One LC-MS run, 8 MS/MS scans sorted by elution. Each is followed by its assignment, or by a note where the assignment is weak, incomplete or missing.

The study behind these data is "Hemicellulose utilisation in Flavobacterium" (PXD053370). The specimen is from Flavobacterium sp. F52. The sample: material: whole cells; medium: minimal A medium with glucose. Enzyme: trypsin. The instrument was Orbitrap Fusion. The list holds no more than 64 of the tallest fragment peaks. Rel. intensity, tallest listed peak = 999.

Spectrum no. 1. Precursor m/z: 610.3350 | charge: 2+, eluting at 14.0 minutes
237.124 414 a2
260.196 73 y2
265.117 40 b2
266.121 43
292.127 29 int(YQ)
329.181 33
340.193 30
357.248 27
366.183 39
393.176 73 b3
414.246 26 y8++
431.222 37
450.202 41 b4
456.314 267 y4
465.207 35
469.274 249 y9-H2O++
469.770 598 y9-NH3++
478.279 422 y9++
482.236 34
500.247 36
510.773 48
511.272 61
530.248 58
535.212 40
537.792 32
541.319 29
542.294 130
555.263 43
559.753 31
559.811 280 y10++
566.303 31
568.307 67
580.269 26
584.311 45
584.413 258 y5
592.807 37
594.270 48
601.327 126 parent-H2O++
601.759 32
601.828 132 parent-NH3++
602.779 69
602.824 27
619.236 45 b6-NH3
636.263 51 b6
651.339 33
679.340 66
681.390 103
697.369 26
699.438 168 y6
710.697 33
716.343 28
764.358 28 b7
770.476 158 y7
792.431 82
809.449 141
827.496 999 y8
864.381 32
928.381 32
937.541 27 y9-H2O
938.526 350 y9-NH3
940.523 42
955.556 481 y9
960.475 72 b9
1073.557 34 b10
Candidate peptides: {"TYQGADKPVLK": "99%"}
Formula: C55H90N14O17 | Precursor mass error: -4.4 ppm

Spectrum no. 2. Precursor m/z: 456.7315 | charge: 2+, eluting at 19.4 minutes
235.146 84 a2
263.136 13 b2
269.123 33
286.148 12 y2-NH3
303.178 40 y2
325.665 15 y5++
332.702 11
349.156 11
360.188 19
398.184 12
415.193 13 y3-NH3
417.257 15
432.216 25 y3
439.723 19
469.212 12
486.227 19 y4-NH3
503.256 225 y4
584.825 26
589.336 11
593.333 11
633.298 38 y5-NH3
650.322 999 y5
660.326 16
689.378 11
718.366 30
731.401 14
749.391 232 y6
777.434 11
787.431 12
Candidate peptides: {"YVFAEQR": "99%"}
Formula: C42H61N11O12 | Precursor mass error: -1.8 ppm

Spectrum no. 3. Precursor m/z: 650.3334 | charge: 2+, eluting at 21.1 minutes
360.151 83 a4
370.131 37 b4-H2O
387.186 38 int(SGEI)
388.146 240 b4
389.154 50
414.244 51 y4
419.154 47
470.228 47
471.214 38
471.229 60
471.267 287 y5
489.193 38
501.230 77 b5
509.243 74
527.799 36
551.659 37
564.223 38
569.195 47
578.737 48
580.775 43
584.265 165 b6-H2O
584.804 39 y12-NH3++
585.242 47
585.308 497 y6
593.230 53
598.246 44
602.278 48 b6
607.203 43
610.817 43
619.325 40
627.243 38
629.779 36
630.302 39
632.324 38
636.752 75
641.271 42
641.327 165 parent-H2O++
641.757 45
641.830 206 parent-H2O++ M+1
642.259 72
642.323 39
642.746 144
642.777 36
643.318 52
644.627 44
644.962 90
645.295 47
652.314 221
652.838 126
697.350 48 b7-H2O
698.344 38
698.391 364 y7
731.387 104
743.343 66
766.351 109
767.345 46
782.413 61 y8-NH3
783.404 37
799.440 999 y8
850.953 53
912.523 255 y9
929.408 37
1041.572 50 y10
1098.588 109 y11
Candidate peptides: {"NSGEITLNGPAAR": "99%"}
Formula: C53H90N18O20 | Precursor mass error: -4.3 ppm

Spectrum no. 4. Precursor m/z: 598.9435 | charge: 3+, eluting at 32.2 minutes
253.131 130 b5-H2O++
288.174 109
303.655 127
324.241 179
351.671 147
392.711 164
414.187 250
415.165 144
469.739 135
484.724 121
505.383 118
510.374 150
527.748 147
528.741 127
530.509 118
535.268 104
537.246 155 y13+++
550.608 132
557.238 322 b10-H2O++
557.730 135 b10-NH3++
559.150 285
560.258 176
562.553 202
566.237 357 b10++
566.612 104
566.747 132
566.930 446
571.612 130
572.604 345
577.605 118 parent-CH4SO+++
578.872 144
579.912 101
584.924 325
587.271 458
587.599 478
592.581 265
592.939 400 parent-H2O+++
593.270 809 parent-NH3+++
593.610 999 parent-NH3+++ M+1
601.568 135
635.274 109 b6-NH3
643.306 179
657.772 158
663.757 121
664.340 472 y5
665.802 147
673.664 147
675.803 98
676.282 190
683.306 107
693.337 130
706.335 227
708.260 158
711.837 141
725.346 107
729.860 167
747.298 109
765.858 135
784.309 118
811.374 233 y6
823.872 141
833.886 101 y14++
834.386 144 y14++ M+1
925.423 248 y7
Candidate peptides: {"QGSLHEAFNM[Oxidation]AM[Oxidation]LWK": "90%"}
Formula: C79H119N21O23S2 | Precursor mass error: -7.9 ppm

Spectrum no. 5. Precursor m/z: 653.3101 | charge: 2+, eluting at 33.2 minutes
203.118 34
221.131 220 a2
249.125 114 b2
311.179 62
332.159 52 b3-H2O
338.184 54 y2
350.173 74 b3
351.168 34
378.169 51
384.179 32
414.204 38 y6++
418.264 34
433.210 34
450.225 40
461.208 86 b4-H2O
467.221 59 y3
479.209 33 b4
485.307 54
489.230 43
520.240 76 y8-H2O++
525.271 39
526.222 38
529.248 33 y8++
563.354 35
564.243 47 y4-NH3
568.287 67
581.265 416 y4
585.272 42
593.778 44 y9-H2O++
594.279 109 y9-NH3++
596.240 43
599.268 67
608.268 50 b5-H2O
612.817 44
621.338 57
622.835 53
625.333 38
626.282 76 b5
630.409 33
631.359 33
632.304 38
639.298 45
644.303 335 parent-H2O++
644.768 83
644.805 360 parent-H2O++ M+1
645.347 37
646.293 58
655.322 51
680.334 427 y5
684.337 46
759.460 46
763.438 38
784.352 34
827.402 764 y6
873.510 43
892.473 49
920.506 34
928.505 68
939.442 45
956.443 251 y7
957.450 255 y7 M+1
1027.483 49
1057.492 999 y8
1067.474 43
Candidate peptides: {"TFTEFVNEYR": "99%"}
Formula: C60H84N14O19 | Precursor mass error: +1.5 ppm

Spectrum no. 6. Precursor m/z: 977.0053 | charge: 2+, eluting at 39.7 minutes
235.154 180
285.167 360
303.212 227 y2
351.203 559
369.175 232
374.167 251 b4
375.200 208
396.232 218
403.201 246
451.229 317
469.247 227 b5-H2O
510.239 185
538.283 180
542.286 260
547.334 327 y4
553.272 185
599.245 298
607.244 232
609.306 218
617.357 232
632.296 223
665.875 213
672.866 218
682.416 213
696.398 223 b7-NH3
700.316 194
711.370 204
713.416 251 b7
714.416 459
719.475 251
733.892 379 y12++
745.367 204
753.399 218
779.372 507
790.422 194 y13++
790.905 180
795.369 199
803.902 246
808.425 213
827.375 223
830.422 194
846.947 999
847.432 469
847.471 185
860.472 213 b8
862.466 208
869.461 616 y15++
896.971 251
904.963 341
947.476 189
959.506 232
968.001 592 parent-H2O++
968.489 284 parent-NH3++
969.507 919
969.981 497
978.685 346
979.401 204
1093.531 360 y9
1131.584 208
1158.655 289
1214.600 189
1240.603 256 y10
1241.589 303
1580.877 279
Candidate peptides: {"NTTGLLLFTNDTDMIRK": "90%"}
Formula: C84H141N23O28S | Precursor mass error: -3.9 ppm

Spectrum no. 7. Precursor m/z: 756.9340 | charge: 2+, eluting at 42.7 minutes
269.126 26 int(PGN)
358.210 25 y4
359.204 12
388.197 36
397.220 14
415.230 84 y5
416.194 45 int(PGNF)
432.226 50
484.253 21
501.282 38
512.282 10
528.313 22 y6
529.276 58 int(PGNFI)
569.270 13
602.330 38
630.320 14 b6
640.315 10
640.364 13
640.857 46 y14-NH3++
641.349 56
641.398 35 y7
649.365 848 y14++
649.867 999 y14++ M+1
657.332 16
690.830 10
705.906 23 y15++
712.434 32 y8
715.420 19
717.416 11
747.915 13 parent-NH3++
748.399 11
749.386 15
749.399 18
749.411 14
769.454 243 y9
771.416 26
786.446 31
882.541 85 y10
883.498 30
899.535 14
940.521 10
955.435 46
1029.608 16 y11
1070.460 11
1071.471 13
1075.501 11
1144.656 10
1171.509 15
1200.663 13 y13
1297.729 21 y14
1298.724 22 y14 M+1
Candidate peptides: {"TIPGNFIGALIGPGGK selected as M+1": "90%"}
Formula: C70H114N18O19
Probable co-eluting peptide: STFDYLALGIPMGK, charge 2, m/z 756.89; its peaks: y4 432.226, y6 602.330, y7 715.420, y9 899.535

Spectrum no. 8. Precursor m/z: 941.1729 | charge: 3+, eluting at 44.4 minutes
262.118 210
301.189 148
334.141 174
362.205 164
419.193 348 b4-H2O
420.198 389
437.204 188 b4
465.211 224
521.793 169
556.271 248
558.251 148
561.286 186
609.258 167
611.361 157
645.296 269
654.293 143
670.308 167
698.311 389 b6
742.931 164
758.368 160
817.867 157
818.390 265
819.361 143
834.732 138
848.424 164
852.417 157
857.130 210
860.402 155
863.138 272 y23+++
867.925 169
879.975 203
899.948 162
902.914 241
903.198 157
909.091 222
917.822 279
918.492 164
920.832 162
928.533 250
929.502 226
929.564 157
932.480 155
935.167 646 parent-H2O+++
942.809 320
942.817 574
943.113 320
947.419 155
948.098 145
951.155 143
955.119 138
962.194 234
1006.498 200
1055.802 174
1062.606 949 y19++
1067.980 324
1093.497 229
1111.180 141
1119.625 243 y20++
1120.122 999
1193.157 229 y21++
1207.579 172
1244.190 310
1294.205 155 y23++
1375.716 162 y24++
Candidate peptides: {"AYTTFNPATLVQNWNKPILIFQGGK": "60%", "none of these": "40%"}